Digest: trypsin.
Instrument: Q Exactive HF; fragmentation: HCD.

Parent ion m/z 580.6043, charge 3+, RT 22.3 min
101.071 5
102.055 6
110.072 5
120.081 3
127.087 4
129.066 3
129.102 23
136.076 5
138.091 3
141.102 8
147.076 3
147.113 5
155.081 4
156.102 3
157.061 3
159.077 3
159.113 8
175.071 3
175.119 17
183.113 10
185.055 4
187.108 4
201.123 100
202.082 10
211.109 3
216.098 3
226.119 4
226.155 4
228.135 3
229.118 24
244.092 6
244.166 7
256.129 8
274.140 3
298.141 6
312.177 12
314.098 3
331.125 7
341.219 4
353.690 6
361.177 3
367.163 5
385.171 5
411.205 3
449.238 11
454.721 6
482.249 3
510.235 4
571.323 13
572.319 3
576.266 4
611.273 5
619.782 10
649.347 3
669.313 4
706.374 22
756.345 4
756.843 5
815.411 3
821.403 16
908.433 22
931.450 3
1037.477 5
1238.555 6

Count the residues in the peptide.
A total of 16 residues.

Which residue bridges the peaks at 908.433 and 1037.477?
The separation is 129.044, consistent with glutamate (E) at residue mass 129.043.

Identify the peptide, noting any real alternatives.
DLSSVSNESN[Deamidated]GSLHHR
Conf.: 99%
Alternatives: none

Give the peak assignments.
102.055 -> imm(E), 110.072 -> imm(H), 147.076 -> int(SS-28), 157.061 -> int(SS-18), 159.113 -> int(SV-28), 175.071 -> int(SS), 175.119 -> y1, 187.108 -> int(SV), 201.123 -> a2, 202.082 -> int(SN), 211.109 -> b2-18, 216.098 -> int(NE-28), 229.118 -> b2, 244.092 -> int(NE), 256.129 -> int(SSV-18), 274.140 -> int(SSV), 298.141 -> b3-18, 312.177 -> y2, 331.125 -> int(SNE), 353.690 -> y6^2, 385.171 -> b4-18, 411.205 -> y7^2, 449.238 -> y3, 454.721 -> y8^2, 510.235 -> y9-18^2, 576.266 -> y10^2, 611.273 -> y11-17^2, 619.782 -> y11^2, 649.347 -> y5, 669.313 -> y12^2, 706.374 -> y6, 756.345 -> y14^2, 756.843 -> y14^2 isotope, 821.403 -> y7, 908.433 -> y8, 1037.477 -> y9, 1238.555 -> y11

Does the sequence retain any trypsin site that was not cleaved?
No missed sites.

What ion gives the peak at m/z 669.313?
m/z 669.313 is labelled y12^2, which refers to the last 12 residues (VSNESNGSLHHR), charge 2+.

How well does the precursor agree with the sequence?
The calculated value is m/z 580.6030, and the resulting error is +2.3 ppm.